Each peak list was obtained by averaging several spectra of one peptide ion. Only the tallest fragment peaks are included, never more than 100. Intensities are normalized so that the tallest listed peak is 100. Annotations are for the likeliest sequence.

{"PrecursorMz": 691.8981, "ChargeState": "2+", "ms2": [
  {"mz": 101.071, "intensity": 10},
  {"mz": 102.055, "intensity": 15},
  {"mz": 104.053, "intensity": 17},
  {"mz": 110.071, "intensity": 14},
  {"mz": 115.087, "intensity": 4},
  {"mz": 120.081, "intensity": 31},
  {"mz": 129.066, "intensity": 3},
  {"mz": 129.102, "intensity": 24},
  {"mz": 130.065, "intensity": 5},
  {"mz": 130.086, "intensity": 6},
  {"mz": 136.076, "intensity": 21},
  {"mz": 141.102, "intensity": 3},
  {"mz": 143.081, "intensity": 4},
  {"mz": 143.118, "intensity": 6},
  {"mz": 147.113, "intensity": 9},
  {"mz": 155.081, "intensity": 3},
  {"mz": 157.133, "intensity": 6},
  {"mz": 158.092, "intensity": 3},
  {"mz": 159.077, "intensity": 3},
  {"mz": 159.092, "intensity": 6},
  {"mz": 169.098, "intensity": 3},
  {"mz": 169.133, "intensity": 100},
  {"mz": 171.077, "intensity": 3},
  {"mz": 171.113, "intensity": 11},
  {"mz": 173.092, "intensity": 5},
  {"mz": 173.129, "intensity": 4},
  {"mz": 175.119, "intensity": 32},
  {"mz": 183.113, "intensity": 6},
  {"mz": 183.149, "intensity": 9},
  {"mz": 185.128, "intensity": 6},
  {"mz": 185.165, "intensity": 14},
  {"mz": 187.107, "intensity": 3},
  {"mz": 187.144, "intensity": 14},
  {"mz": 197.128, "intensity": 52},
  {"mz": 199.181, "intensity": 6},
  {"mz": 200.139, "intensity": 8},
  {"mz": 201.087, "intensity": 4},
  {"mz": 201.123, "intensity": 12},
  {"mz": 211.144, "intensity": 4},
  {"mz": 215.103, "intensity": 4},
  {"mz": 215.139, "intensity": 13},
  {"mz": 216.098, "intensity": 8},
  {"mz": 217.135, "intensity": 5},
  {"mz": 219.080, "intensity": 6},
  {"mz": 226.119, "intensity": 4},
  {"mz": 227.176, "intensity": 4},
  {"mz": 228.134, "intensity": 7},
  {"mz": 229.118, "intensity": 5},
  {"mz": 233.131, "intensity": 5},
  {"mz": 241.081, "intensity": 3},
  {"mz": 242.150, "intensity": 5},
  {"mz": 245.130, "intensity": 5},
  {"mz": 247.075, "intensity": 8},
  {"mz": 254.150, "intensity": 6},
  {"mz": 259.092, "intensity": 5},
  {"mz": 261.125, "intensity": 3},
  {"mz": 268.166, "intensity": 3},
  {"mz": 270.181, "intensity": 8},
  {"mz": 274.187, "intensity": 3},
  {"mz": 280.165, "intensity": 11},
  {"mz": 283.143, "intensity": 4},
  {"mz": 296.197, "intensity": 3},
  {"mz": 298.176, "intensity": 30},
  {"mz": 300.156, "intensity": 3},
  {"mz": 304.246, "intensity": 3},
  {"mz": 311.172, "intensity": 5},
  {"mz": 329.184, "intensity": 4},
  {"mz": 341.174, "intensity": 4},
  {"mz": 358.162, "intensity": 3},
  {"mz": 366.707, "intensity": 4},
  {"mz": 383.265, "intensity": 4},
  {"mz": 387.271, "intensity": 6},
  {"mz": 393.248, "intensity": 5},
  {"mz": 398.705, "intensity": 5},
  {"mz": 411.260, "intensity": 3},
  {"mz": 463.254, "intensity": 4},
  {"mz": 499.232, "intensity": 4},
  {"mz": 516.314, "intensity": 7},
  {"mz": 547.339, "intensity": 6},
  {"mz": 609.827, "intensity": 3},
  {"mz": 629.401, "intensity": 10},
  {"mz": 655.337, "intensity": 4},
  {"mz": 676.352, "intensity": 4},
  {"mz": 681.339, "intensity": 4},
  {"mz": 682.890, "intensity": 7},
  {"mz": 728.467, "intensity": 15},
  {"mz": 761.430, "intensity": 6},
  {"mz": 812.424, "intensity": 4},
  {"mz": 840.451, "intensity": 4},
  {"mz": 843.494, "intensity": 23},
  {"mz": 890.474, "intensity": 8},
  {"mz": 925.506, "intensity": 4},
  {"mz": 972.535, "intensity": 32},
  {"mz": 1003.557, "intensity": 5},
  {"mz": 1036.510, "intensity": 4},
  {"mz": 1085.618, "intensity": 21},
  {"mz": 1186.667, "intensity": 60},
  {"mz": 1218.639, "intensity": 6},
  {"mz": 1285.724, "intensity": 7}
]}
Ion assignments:
* 175.119 = y1
* 274.187 = y2
* 387.271 = y3
* 516.314 = y4
* 629.401 = y5
* 728.467 = y6
* 843.494 = y7
* 972.535 = y8
* 1085.618 = y9
* 1186.667 = y10
* 1285.724 = y11
* 197.128 = b2
* 298.176 = b3
* 411.260 = b4
* 158.092 = y1-NH3
* 280.165 = b3-H2O
* 393.248 = b4-H2O
* 169.133 = a2
* 270.181 = a3
* 383.265 = a4
* 682.890 = parent-H2O++
* 173.129 = internal-VT-CO
* 183.113 = internal-VT-H2O
* 187.107 = internal-DV-CO
* 187.144 = internal-TL-CO
* 201.123 = internal-VT
* 215.103 = internal-DV
* 215.139 = internal-TL
* 358.162 = internal-LED
* 102.055 = immonium E
Top hit: PVTLEDVLEIVR
Conf.: near certain
Modifications: none; Theoretical neutral mass: 1381.7817 Da; Intensity explained: 54%; Protein match: Carbamoyl phosphate synthase large chain (carB, P00968); Organism: Escherichia coli; Order not shown by the fragments: none

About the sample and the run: Source organism: Escherichia coli. Method used for fragmentation: HCD.